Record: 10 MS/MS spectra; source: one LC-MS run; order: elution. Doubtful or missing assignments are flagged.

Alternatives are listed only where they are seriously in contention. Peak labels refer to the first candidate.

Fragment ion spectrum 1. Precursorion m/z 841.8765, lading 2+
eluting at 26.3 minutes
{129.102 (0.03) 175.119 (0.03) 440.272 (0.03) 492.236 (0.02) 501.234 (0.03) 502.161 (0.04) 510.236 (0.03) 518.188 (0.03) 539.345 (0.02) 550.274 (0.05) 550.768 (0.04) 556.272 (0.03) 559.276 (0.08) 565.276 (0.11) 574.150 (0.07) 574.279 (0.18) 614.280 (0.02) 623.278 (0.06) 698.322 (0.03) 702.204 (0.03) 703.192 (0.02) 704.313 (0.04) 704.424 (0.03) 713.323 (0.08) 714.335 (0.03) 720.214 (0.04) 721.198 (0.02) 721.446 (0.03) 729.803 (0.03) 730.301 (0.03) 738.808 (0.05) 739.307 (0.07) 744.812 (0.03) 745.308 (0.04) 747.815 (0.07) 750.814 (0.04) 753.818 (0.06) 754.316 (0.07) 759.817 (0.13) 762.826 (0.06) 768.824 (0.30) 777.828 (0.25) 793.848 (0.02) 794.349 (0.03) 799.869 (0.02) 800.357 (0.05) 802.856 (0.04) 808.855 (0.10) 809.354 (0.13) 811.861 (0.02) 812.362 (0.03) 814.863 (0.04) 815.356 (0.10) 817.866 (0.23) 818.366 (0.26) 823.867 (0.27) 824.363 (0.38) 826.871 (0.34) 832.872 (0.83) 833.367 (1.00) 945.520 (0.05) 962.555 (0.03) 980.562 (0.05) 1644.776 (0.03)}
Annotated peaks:
440.272 → y3
539.345 → y4
980.562 → y9
713.323 → y12^2+
574.150 → b4
703.192 → b5
768.824 → b13^2+
129.102 → y1-H2O
721.446 → y6-H2O
962.555 → y9-H2O
623.278 → y11-NH3^2+
704.313 → y12-H2O^2+
759.817 → b13-H2O^2+
832.872 → parent-H2O^2+
833.367 → parent-NH3^2+
Ranked matches:
#1 QEYDESGPSIVHRK and a calcium ion in place of two protons (+37.947 Da), position not fixed by the fragments - 40%

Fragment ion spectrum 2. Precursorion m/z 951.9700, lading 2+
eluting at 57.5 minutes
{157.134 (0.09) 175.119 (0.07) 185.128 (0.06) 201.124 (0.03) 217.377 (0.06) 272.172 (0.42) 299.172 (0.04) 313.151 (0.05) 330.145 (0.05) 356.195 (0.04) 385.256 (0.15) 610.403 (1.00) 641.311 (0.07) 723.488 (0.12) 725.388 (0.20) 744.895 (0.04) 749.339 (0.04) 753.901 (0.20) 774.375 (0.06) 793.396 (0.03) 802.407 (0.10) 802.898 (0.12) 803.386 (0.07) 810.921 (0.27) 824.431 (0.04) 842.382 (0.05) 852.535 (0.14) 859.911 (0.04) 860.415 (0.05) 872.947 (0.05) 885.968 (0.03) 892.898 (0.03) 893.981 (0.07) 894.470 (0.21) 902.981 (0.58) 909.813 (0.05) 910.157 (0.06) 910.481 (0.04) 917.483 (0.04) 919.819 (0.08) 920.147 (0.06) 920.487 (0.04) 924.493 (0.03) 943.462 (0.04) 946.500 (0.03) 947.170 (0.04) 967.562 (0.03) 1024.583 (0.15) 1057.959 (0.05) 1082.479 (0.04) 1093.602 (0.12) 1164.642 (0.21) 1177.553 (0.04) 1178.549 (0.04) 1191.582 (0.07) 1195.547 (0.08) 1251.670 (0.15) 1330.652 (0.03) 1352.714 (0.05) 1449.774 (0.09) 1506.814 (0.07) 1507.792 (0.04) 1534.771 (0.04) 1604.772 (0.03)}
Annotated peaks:
175.119 → y1
272.172 → y2
385.256 → y3
610.403 → y5
723.488 → y6
852.535 → y7
967.562 → y8
1024.583 → y9
1191.582 → y10
774.375 → y14^2+
1604.772 → y15
802.898 → y15^2+
859.911 → y16^2+
185.128 → b2
299.172 → b3
356.195 → b4
1093.602 → y10-H3PO4
1164.642 → y11-H3PO4
1251.670 → y12-H3PO4
1352.714 → y13-H3PO4
1449.774 → y14-H3PO4
725.388 → y14-H3PO4^2+
1506.814 → y15-H3PO4
753.901 → y15-H3PO4^2+
810.921 → y16-H3PO4^2+
1082.479 → b12-H3PO4
1195.547 → b13-H3PO4
157.134 → a2
902.981 → parent-H3PO4^2+
943.462 → parent-NH3^2+
860.415 → y16^2+ 13C
Ranked matches:
#1 AINGPTSAS[+79.9663]GDEIPKLPR - 99%

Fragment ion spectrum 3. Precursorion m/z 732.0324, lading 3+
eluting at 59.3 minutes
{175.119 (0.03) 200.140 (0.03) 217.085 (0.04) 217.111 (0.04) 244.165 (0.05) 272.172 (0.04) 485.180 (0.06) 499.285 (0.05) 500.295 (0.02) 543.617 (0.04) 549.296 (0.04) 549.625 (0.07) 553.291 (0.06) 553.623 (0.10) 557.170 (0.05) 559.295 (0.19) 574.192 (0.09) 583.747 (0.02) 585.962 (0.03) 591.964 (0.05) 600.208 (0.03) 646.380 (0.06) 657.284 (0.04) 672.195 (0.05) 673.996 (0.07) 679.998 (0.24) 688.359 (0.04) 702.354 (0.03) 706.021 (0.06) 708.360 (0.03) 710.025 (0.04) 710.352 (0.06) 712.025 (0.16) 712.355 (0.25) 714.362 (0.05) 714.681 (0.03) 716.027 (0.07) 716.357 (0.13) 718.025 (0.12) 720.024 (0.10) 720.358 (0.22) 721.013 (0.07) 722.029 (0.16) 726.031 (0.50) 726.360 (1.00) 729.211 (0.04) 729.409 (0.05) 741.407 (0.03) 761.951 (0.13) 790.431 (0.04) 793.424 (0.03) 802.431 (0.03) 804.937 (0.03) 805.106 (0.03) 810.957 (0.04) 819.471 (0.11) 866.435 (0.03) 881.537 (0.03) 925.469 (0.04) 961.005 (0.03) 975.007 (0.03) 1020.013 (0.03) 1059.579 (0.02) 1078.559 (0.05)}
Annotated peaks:
175.119 → y1
272.172 → y2
881.537 → y8
761.951 → y14^2+
819.471 → y15^2+
557.170 → b6
672.195 → b7
583.747 → b12^2+
657.284 → b13^2+
810.957 → y15-NH3^2+
726.031 → parent-H2O^3+
726.360 → parent-NH3^3+
Ranked matches:
#1 AGFAGDDAPRAVFPSIVGRPR plus a calcium ion in place of two protons (+37.947 Da), site not determined - 40%

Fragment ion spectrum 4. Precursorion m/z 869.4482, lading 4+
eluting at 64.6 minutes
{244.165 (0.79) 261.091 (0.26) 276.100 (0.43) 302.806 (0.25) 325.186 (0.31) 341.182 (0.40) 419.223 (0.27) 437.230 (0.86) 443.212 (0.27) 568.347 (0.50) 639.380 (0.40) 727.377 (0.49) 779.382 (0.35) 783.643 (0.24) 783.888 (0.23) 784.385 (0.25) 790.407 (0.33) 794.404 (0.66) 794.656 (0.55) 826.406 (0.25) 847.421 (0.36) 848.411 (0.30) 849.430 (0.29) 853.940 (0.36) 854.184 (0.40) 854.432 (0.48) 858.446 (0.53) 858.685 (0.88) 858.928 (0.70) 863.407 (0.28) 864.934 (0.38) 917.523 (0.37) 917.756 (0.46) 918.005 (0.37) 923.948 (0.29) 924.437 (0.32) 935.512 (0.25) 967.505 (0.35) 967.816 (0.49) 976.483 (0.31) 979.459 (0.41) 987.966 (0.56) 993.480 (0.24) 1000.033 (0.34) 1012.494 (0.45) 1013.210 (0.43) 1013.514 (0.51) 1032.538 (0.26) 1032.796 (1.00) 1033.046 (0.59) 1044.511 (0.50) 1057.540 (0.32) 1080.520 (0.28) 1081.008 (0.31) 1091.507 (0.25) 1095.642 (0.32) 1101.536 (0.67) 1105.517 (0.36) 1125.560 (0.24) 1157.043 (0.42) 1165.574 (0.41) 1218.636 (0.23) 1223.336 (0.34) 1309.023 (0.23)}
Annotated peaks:
244.165 → y2
568.347 → y5
639.380 → y6
1095.642 → y10
967.816 → y25^3+
1013.514 → y26^3+
794.656 → y27^4+
437.230 → b3
341.182 → y3-NH3
847.421 → y15-NH3^2+
419.223 → b3-H2O
864.934 → parent-H2O^4+
325.186 → int(PLN)
Ranked matches:
#1 IWHHTFYNELRVAPEEHPVLLTEAPLNPK with an aluminium ion in place of three protons (+23.958 Da) (unlocalised) - 40%

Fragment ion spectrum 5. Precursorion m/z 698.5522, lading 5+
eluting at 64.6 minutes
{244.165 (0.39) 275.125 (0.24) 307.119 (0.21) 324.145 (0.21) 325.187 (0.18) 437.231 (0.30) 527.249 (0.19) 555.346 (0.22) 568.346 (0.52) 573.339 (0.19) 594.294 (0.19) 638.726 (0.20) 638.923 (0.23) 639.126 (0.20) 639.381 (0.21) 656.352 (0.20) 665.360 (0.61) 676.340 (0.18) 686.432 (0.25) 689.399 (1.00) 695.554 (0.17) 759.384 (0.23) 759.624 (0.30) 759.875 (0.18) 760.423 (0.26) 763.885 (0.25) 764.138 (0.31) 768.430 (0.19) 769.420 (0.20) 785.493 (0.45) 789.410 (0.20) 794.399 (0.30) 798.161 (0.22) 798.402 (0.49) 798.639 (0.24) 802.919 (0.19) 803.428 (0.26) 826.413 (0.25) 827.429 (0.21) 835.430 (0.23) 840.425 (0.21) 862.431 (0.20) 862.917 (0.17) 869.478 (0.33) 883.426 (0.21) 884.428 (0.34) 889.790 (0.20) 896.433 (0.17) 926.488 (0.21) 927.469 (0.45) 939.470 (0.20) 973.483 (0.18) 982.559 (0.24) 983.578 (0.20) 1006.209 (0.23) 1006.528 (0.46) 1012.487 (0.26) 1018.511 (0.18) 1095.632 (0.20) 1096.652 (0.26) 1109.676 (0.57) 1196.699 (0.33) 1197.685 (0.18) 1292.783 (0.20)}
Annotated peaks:
244.165 → y2
568.346 → y5
639.381 → y6
768.430 → y7
869.478 → y8
982.559 → y9
1095.632 → y10
798.402 → y14^2+
862.917 → y15^2+
835.430 → y22^3+
889.790 → y23^3+
638.726 → y27^5+
437.231 → b3
789.410 → y14-H2O^2+
325.187 → int(PLN)
638.923 → y27^5+ 13C
639.126 → y27^5+ 13C2
Ranked matches:
#1 IWHHTFYNELRVAPEEHPVLLTEAPLNPK plus a calcium ion in place of two protons (+37.947 Da), site not determined - 40%

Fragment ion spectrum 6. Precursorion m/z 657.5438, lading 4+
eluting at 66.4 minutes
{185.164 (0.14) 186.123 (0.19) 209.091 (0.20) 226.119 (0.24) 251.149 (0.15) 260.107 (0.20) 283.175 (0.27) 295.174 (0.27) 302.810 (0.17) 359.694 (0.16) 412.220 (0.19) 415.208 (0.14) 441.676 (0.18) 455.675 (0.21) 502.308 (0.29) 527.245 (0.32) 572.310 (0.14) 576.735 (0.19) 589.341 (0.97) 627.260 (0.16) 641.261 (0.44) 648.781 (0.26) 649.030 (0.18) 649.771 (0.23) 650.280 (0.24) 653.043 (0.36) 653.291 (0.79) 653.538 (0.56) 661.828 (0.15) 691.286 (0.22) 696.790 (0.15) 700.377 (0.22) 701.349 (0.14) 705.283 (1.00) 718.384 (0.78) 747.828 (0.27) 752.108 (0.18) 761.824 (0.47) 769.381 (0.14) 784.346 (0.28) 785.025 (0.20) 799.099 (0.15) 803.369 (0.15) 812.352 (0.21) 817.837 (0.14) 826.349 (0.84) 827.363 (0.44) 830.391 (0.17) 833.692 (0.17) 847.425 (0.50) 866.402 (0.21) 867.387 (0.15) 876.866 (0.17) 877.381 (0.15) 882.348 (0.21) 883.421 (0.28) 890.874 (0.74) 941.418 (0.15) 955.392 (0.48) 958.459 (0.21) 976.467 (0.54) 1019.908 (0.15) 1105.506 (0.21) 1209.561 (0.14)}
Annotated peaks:
502.308 → y4
589.341 → y5
295.174 → y5^2+
718.384 → y6
359.694 → y6^2+
847.425 → y7
976.467 → y8
1105.506 → y9
260.107 → b2
572.310 → y5-NH3
700.377 → y6-H2O
701.349 → y6-NH3
830.391 → y7-NH3
415.208 → y7-H2O^2+
958.459 → y8-H2O
653.043 → parent-H2O^4+
653.291 → parent-NH3^4+
653.538 → parent-NH3^4+ 13C
Ranked matches:
#1 MQQNIQELEEQLEEEESARQK + a calcium ion in place of two protons (+37.947 Da) (site open) - 40%

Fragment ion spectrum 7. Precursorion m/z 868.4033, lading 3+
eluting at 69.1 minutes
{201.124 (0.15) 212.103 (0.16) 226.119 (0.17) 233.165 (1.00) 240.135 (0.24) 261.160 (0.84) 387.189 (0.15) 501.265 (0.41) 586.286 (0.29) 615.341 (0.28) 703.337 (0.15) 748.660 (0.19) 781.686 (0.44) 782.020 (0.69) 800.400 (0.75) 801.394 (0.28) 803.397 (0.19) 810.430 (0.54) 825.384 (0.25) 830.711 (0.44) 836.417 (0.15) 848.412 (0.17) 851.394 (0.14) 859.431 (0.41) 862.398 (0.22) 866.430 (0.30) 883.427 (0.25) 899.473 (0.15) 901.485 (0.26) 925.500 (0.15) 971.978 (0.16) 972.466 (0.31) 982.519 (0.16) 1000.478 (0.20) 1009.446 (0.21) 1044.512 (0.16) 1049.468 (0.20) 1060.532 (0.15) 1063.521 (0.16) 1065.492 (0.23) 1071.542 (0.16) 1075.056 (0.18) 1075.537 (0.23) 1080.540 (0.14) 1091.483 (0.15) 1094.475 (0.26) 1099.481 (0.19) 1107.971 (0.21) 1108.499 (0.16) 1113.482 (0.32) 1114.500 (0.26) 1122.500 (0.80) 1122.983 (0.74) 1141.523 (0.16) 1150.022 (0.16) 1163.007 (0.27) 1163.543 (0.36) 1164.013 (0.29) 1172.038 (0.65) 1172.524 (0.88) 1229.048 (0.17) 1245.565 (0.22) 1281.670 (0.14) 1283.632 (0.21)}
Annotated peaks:
586.286 → y4
1122.500 → y18^2+
748.660 → y18^3+
1172.038 → y19^2+
781.686 → y19^3+
1245.565 → y20^2+
830.711 → y20^3+
261.160 → b2
1009.446 → b17^2+
1229.048 → b20^2+
1113.482 → y18-H2O^2+
1163.007 → y19-H2O^2+
233.165 → a2
862.398 → parent-H2O^3+
782.020 → y19^3+ 13C
Ranked matches:
#1 IFVGGIKEDTEEYNLRDYFEK + a calcium ion in place of two protons (+37.947 Da) (site open) - 40%

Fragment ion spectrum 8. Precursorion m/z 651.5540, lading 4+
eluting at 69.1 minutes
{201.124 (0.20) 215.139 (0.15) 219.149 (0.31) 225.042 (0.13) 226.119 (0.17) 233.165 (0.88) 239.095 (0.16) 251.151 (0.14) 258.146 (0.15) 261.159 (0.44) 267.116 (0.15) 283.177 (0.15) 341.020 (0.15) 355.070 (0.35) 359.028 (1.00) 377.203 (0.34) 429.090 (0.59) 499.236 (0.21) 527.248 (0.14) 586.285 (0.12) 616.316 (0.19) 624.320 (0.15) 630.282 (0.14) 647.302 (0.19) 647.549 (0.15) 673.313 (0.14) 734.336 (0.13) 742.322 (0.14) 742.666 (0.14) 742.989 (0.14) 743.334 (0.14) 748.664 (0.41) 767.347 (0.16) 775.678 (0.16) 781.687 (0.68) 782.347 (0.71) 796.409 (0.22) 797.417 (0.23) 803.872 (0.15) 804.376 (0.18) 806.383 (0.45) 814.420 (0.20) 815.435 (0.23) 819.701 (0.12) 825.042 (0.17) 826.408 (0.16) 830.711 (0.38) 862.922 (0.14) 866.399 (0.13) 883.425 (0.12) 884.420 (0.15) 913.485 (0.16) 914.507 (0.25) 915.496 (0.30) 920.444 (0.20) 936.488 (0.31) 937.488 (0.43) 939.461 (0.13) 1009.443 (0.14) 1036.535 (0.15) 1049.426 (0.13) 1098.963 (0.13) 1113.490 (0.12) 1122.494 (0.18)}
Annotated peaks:
586.285 → y4
803.872 → y12^2+
1122.494 → y18^2+
748.664 → y18^3+
781.687 → y19^3+
830.711 → y20^3+
261.159 → b2
499.236 → b9^2+
673.313 → b17^3+
819.701 → b20^3+
258.146 → y2-H2O
1113.490 → y18-H2O^2+
233.165 → a2
647.302 → parent-NH3^4+
647.549 → parent-NH3^4+ 13C
804.376 → y12^2+ 13C
Ranked matches:
#1 IFVGGIKEDTEEYNLRDYFEK, carrying a calcium ion in place of two protons (+37.947 Da) at an undetermined site - 40%

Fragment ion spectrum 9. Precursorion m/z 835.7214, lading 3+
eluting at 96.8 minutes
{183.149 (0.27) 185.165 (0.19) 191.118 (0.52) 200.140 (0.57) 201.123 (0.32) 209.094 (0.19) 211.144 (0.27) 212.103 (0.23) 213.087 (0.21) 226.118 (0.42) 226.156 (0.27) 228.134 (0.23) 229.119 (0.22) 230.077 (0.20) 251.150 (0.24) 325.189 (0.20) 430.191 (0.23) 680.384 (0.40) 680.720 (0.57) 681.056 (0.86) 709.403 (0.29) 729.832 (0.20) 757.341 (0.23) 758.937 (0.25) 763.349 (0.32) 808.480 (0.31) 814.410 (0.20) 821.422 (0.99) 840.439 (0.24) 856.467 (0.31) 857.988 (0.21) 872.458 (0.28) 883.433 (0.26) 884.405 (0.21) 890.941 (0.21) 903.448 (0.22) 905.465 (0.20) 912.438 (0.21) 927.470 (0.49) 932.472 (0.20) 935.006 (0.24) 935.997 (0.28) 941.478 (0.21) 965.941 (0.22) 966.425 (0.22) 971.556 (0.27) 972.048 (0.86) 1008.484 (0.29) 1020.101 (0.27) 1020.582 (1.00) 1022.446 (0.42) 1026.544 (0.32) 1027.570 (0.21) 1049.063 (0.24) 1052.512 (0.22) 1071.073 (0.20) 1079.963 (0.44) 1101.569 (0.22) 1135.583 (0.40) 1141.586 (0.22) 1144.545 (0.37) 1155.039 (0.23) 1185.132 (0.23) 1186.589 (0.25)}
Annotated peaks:
821.422 → y7
729.832 → y12^2+
932.472 → b8
1022.446 → b17^2+
200.140 → y2-H2O
201.123 → y2-NH3
191.118 → a2
Ranked matches:
#1 AFKDIDIEDLEELDPDFIMAK plus a potassium ion in place of a proton (+37.956 Da), site not determined - 40%

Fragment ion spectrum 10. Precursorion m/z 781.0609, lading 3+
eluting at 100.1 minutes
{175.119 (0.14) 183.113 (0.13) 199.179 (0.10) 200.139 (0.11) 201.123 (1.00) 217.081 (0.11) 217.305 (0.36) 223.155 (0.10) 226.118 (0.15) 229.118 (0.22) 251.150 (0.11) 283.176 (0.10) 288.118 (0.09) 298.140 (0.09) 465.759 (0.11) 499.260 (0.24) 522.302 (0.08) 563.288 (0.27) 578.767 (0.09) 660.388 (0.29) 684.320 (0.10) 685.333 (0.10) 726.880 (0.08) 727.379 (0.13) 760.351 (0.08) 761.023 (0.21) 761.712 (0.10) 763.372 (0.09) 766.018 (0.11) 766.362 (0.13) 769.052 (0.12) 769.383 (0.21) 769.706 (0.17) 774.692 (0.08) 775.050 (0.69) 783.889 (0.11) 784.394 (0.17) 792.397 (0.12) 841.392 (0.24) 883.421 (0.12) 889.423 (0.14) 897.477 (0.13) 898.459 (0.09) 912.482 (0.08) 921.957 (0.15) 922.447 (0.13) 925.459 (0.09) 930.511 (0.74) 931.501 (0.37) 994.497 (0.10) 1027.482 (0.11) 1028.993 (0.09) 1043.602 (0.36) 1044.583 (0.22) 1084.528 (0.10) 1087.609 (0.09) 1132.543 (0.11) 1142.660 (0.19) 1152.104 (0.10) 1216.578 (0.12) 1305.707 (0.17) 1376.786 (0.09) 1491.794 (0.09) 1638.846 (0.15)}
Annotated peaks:
175.119 → y1
660.388 → y6
1087.609 → y10
726.880 → y13^2+
784.394 → y14^2+
921.957 → y16^2+
499.260 → b4
889.423 → b7
783.889 → b13^2+
841.392 → b14^2+
1027.482 → b18^2+
1084.528 → b9-NH3
775.050 → parent-H2O^3+
727.379 → y13^2+ 13C
Ranked matches:
#1 RNLDFQDVLDKLADMGIAIR with a calcium ion in place of two protons (+37.947 Da) (unlocalised) - 40%

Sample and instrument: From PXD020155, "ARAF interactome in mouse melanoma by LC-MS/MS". The material is from Mus musculus. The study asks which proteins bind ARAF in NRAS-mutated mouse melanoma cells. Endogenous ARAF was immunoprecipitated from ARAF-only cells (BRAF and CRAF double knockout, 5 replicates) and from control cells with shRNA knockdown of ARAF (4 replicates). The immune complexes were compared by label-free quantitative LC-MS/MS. Experimental condition: strain: NRAS-mutated mouse melanoma cells; material: cultured melanoma cells; medium: HAM F-12 with 10% fetal bovine serum; extract: anti-ARAF immunoprecipitation, on-bead tryptic digest. The protease here was trypsin. The fragmentation method was HCD, and the measurements were made on Q Exactive HF-X.